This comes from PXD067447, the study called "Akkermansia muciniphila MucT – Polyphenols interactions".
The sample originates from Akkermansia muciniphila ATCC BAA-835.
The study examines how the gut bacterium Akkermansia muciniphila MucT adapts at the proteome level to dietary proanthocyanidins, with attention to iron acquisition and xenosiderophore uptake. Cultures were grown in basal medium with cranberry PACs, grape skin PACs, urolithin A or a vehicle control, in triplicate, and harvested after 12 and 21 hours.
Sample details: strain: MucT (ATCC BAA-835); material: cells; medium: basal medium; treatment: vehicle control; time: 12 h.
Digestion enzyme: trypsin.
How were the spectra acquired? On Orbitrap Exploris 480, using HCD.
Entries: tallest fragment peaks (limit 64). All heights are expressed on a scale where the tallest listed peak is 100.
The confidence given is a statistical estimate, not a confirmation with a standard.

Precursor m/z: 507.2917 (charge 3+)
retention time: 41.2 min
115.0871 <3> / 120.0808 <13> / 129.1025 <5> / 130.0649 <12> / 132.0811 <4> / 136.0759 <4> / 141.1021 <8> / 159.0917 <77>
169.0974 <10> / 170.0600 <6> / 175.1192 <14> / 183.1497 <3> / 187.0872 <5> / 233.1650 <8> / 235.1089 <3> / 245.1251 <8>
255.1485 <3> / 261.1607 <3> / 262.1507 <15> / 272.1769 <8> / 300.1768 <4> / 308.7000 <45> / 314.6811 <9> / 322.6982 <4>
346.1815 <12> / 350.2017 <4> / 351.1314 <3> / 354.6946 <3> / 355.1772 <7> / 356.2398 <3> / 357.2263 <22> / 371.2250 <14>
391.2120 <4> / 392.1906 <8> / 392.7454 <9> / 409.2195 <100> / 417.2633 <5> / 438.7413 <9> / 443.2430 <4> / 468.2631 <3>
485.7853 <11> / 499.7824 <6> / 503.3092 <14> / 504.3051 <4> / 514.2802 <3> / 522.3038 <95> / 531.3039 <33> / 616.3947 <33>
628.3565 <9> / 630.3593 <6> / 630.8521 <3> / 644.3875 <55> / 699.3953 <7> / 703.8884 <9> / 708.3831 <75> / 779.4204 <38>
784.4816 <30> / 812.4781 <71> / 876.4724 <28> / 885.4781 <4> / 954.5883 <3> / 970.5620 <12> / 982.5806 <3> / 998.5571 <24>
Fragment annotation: 175.1192 y1 | 262.1507 y2 | 409.2195 y3 | 522.3038 y4 | 708.3831 y5 | 354.6946 y5 2+ | 779.4204 y6 | 876.4724 y7 | 438.7413 y7 2+ | 630.3593 y10 2+ | 703.8884 y11 2+ | 261.1607 b2 | 417.2633 b3 | 531.3039 b4 | 644.3875 b5 | 322.6982 b5 2+ | 371.2250 b6 2+ | 812.4781 b7 | 998.5571 b8 | 499.7824 b8 2+ | 245.1251 y2-NH3 | 391.2120 y3-H2O | 392.1906 y3-NH3 | 346.1815 y5-NH3 2+ | 514.2802 b4-NH3 | 233.1650 a2 | 503.3092 a4 | 616.3947 a5 | 784.4816 a7 | 970.5620 a8 | 141.1021 int(PA-CO) | 169.0974 int(PA) | 235.1089 int(FS) | 355.1772 int(PAW) | 468.2631 int(IPAW) | 120.0808 imm. F | 159.0917 imm. W
Sequence: LFRNIPAWLFSR
Posterior probability: 99%
Precursor error: +4.8 ppm
Intensity explained: 81%
Cleavages seen: 11 of 11
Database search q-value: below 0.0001
Protein match: Glycosyl transferase group 1 (Amuc_0759, B2UQ60)
Protein's organism: Akkermansia muciniphila